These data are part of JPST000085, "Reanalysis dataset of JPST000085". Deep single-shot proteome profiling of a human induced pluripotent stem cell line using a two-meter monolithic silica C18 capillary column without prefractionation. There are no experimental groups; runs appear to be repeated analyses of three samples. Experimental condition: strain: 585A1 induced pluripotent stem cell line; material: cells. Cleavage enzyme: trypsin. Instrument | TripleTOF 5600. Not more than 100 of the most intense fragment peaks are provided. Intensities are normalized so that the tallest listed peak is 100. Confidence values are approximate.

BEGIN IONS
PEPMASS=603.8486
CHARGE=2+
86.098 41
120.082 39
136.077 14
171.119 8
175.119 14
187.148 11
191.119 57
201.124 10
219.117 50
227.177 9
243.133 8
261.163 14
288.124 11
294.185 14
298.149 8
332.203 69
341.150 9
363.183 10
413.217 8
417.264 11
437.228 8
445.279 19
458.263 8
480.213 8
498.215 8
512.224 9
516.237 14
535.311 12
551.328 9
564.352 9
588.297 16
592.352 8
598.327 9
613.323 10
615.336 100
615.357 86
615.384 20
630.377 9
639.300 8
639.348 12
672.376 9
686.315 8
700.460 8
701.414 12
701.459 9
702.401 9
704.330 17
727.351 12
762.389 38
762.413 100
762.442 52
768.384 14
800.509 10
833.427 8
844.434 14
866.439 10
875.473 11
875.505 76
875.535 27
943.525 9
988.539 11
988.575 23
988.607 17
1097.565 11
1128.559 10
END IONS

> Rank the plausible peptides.
AFLLFPTIER
Confidence: very high, 99%

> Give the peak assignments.
  175.119 y1
  615.336 y5
  762.413 y6
  875.505 y7
  988.575 y8
  219.117 b2
  332.203 b3
  445.279 b4
  592.352 b5
  598.327 y5-NH3
  191.119 a2
  564.352 a5
  227.177 internal-LL
  243.133 internal-IE
  86.098 imm L/I
  120.082 imm F